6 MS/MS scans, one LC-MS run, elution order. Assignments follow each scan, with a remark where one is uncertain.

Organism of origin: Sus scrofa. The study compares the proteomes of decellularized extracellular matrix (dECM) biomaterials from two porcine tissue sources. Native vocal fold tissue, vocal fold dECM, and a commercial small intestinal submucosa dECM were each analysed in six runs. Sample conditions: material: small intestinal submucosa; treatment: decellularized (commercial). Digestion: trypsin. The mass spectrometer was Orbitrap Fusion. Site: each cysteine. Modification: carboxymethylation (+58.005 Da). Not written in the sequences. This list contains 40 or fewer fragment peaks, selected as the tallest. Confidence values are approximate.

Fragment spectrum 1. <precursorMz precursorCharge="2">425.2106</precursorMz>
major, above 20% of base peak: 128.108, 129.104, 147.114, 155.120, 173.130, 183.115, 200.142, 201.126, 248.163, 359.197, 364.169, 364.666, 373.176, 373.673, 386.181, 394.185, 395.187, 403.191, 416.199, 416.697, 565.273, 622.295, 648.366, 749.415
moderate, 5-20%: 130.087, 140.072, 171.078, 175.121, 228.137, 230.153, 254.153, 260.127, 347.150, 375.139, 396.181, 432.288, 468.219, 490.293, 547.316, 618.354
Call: NLGPGM(+31.99)TK
Confidence: 85%
Precursor mass error: +0.5 ppm
Backbone bonds with an ion: 5 of 7
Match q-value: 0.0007
Observed mass: 848.407 Da
Peak identities: 248.163 is y2; 200.142 is a2; 622.295 is y6; 129.104 is y1-H2O; 147.114 is y1; 565.273 is y5; 130.087 is y1-NH3; 228.137 is b2; 230.153 is y2-H2O; 468.219 is y4; 375.139 is int(GPGM(+31.99))

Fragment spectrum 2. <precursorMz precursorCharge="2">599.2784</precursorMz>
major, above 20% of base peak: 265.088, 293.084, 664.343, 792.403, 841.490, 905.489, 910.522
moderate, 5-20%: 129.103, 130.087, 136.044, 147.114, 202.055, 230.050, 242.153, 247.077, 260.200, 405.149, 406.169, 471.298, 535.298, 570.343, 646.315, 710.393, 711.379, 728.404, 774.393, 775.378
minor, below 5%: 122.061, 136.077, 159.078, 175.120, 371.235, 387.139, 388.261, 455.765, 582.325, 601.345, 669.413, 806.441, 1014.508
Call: M(+31.99)EIQEM(+15.99)QLK
Confidence: 45%
Other contenders: M(+31.99)ELQEM(+15.99)QLK (prob. 45%)
Observed mass: 1196.542 Da
Peak identities (top candidate): 293.084 is b2; 265.088 is a2; 792.403 is y6; 664.343 is y5; 905.489 is y7; 841.490 is y7-CH4SO; 775.378 is y6-NH3; 728.404 is y6-CH4SO; 147.114 is y1; 535.298 is y4; 130.087 is y1-NH3; 406.169 is b3; 471.298 is y4-CH4SO; 129.103 is y1-H2O; 260.200 is y2; 242.153 is int(IQ); 136.044 is a1; 774.393 is y6-H2O; 405.149 is int(QEM(+15.99)); 388.261 is y3; 371.235 is y3-NH3; 387.139 is int(QEM(+15.99)-H2O)

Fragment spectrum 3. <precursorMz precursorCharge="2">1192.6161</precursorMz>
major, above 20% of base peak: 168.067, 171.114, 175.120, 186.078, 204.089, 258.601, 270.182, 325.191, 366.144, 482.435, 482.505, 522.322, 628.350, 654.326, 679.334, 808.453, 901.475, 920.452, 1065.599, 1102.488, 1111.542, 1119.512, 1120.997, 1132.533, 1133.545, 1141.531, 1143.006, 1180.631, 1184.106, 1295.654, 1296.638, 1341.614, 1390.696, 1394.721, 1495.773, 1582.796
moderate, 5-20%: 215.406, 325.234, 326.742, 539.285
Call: LGLGFNSISTVDN(+0.98)GSLANTPHLR
Confidence: 90%
Precursor mass error: +1.9 ppm
Backbone bonds with an ion: 10 of 22
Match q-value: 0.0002
Observed mass: 2383.218 Da
Peak identities: 1582.796 is y15; 175.120 is y1; 1295.654 is y12; 1180.631 is y11; 1065.599 is y10; 522.322 is y4; 1495.773 is y14; 1394.721 is y13; 808.453 is y7; 1184.106 is parent-NH3²⁺; 171.114 is b2

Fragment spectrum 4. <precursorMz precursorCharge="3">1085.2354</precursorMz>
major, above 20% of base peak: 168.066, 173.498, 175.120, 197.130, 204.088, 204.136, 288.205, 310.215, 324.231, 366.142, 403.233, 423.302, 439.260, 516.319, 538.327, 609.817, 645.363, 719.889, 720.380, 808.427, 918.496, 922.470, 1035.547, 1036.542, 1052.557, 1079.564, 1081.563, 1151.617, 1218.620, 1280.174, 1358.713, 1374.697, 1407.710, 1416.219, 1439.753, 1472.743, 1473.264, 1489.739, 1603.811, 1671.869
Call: VPIIDGTGEATLSQGVLLN(+0.98)GVHYSSVNDLVGK
Confidence: 90%
Precursor mass error: -1.0 ppm
Backbone bonds with an ion: 12 of 31
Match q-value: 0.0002
Observed mass: 3252.684 Da
Peak identities: 645.363 is y6; 310.215 is b3; 1218.620 is y11; 197.130 is b2; 1374.697 is y13; 918.496 is y9; 204.136 is y2; 1439.753 is b15; 1489.739 is y14; 1416.219 is y28²⁺; 1358.713 is y27²⁺; 538.327 is b5; 1081.563 is y10; 439.260 is int(PIID); 1079.564 is parent-NH3³⁺; 324.231 is int(PII); 609.817 is y11²⁺; 1036.542 is b11-H2O; 1407.710 is y28-NH3²⁺; 1035.547 is y20-NH3²⁺; 423.302 is b4

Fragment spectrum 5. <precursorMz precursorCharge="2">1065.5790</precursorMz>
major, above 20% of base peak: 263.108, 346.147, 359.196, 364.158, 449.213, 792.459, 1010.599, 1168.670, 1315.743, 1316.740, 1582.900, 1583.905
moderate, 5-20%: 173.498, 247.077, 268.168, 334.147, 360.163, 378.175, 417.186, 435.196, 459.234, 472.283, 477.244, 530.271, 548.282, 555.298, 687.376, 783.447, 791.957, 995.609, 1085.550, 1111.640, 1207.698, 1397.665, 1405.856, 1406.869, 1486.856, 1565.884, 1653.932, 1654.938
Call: VM(+31.99)TIAPGLFGTPLLNTLPDK
Confidence: 90%
Precursor mass error: -0.4 ppm
Backbone bonds with an ion: 11 of 19
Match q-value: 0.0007
Protein match: 3-hydroxyacyl-CoA dehydrogenase type-2 (HSD17B10, A0A8D1WB63)
Observed mass: 2129.143 Da
Peak identities: 1583.905 is y15 13C; 1582.900 is y15; 364.158 is b3; 1010.599 is y9; 263.108 is b2; 359.196 is y3; 1316.740 is y12 13C; 1315.743 is y12; 1168.670 is y11; 346.147 is b3-H2O; 449.213 is int(M(+31.99)TIA); 792.459 is y15²⁺ 13C; 459.234 is b4-H2O; 1654.938 is y16 13C; 378.175 is int(M(+31.99)TI); 791.957 is y15²⁺; 1653.932 is y16; 1565.884 is y15-NH3; 530.271 is b5-H2O; 360.163 is int(M(+31.99)TI-H2O); 1111.640 is y10; 477.244 is b4; 687.376 is y6; 268.168 is int(PGL); 548.282 is b5; 783.447 is y15-NH3²⁺; 472.283 is y4

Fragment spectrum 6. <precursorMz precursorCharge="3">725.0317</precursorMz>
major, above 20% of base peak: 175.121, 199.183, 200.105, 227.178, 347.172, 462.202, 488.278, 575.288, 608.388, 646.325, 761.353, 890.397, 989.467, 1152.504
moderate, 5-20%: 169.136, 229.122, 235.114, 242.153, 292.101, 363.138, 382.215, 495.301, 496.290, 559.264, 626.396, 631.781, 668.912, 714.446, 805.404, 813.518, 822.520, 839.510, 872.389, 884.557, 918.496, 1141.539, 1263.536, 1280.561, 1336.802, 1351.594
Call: ILLQGTPVAQM(+31.99)VEDAIDGDR
Confidence: 90%
Precursor mass error: +0.0 ppm
Backbone bonds with an ion: 13 of 19
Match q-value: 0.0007
Observed mass: 2172.073 Da
Peak identities: 890.397 is y8; 347.172 is y3; 761.353 is y7; 646.325 is y6; 462.202 is y4; 989.467 is y9; 575.288 is y5; 1152.504 is y10; 227.178 is b2; 175.121 is y1; 199.183 is a2; 608.388 is b6-H2O; 200.105 is int(AQ); 872.389 is y8-H2O; 822.520 is b8; 1351.594 is y12; 626.396 is b6; 363.138 is int(AQM(+31.99)); 559.264 is int(PVAQM(+31.99)); 242.153 is int(LQ); 631.781 is y11-H2O²⁺; 292.101 is int(QM(+31.99)); 1263.536 is y11-NH3; 229.122 is int(VE); 1280.561 is y11